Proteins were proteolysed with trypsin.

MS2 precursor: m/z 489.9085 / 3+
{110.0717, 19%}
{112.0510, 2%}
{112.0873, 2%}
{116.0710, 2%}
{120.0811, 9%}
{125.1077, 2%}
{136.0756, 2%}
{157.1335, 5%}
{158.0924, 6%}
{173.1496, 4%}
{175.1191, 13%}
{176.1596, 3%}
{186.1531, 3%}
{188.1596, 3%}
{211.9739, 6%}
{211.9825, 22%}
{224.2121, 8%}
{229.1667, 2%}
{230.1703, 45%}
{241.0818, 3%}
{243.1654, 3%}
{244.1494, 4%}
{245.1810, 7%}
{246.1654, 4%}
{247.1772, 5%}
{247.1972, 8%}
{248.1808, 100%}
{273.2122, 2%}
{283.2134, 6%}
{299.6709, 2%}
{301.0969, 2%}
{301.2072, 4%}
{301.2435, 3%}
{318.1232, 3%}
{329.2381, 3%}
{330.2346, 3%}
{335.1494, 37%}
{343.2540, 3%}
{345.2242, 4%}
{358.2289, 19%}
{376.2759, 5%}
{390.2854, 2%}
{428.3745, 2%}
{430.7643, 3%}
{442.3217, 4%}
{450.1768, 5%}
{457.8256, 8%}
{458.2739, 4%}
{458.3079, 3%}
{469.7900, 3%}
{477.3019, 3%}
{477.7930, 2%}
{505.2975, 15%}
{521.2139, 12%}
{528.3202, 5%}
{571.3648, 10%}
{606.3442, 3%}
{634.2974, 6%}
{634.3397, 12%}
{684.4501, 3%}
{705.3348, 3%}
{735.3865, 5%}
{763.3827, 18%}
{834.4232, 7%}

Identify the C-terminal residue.
The residue is arginine (R).

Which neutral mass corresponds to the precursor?
1466.704 Da; that is (m/z − 1.00728) times 3.

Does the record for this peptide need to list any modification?
Yes. To report: a TMT 6/10/11-plex tag on the N-terminus and carbamidomethylation on C9.

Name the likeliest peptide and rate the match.
[TMT6plex]-QFEEALADC[Carbamidomethyl]R
Est. probability: 99%

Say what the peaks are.
112.0873 = R-17 immonium; 120.0811 = F immonium; 158.0924 = y1-17; 175.1191 = y1; 230.1703 = cleaved tag; 318.1232 = y2-17; 330.2346 = a1; 335.1494 = y2; 358.2289 = b1; 450.1768 = y3; 477.3019 = a2; 505.2975 = b2; 521.2139 = y4; 606.3442 = a3; 634.2974 = y5; 634.3397 = b3; 705.3348 = y6; 735.3865 = a4; 763.3827 = b4; 834.4232 = b5

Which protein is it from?
Phosphoglycerate kinase (pgk, Q31P73), residues 307 to 316.